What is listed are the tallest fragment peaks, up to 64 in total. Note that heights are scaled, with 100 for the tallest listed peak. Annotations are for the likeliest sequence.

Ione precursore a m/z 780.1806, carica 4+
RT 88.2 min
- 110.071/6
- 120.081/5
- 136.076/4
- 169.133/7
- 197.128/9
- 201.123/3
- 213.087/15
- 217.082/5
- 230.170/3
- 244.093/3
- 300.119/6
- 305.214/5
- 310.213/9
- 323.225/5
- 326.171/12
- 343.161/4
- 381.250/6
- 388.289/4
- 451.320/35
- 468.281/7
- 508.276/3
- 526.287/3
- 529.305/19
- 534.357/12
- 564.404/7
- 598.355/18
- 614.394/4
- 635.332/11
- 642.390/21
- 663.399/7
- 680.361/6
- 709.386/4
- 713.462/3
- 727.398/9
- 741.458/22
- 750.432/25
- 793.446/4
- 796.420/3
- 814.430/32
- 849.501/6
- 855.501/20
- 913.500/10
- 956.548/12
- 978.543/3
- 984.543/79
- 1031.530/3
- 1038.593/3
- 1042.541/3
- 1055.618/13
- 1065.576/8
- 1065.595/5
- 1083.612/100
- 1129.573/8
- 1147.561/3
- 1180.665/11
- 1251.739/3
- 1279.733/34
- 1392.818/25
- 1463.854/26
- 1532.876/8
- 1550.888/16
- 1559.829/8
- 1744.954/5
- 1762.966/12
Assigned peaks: 451.320 [y1 +K[TMTpro]], 598.355 [y2 +M[Oxidation]], 727.398 [y3 +E], 814.430 [y4 +S], 913.500 [y5 +V], 1042.541 [y6 +E], 1129.573 [y7 +S], 529.305 [b2 +[TMTpro]-SH], 642.390 [b3 +L], 741.458 [b4 +V], 855.501 [b5 +N], 984.543 [b6 +E], 1083.612 [b7 +V], 1180.665 [b8 +P], 1279.733 [b9 +V], 1392.818 [b10 +L], 1463.854 [b11 +A], 1550.888 [b12 +S], 1762.966 [b14 +PD], 1038.593 [b17(2+) +LLS], 534.357 [y2-CH4SO], 663.399 [y3-CH4SO], 709.386 [y3-H2O], 750.432 [y4-CH4SO], 796.420 [y4-H2O], 849.501 [y5-CH4SO], 978.543 [y6-CH4SO], 1065.576 [y7-CH4SO], 1065.595 [b7-H2O], 1532.876 [b12-H2O], 1744.954 [b14-H2O], 614.394 [a3], 713.462 [a4], 956.548 [a6], 1055.618 [a7], 1251.739 [a9], 169.133 [internal VP-CO], 197.128 [internal VP], 201.123 [internal LS], 213.087 [internal PD], 217.082 [internal SE], 244.093 [internal NE], 300.119 [internal SPD], 310.213 [internal PVL], 326.171 [internal EVP], 343.161 [internal VNE], 381.250 [internal PVLA], 468.281 [internal PVLAS], 526.287 [internal PDLLS], 110.071 [immonium H], 305.214 [cleaved tag]
ID: [TMTpro]-SHLVNEVPVLASPDLLSEVSEM[Oxidation]K[TMTpro]
Certainty: 0.99
Mods: a TMTpro tag on the N-terminus, oxidation on M22 and a TMTpro tag on K23
Chemical formula: C125[13C]14H231N29[15N]4O44S
Theoretical neutral mass: 3116.6924 Da
Precursor error: +0.3 ppm
Cleavages seen: 19 of 22
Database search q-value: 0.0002
Observed mass: 3116.693 Da
Residues the ladder does not order: S1-H2, P13-D14

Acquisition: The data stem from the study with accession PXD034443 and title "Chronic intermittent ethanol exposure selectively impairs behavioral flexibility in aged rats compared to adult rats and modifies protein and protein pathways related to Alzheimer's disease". The sample is from Rattus norvegicus. Sample conditions: material: hippocampus; time: young adult (8 weeks old at start); tmt mix: ethanol gavage and water gavage rats; fraction: 24. Digestion: trypsin. Instrument of acquisition: Q Exactive HF.